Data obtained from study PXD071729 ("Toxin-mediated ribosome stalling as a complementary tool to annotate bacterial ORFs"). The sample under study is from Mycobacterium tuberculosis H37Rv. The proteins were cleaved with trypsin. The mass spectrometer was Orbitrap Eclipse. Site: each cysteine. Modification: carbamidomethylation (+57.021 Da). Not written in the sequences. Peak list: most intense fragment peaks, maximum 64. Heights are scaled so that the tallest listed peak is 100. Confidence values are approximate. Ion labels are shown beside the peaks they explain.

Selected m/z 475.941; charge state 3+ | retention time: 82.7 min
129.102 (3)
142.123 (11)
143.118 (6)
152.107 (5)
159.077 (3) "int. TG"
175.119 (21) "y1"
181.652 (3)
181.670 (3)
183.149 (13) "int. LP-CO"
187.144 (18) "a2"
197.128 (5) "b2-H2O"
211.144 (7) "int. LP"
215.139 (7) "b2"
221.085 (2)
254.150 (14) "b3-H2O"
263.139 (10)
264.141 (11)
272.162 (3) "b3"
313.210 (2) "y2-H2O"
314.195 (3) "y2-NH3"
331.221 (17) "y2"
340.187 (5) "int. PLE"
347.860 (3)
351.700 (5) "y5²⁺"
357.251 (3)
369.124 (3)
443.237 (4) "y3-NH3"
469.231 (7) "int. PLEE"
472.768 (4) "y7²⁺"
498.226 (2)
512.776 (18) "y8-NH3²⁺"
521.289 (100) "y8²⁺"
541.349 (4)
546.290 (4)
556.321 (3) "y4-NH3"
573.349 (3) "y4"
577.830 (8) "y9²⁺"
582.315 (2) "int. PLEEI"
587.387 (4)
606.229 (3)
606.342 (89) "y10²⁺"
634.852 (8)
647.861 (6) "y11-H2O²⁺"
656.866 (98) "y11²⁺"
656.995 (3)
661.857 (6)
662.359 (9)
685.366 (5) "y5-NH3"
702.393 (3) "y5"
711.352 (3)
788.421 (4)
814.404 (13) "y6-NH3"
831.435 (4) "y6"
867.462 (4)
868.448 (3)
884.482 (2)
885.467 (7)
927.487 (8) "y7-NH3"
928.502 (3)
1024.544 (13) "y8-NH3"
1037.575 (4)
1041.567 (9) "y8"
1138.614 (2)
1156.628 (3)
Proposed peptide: ITGLPLEEIERR
ID confidence: secure
PTMs: none; Chemical formula: C62H108N18O20; Backbone bonds with an ion: 10 of 11; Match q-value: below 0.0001; Source protein: Phosphatase Rv3376 (Rv3376, P9WMS5); Residues the ladder does not order: I9-E10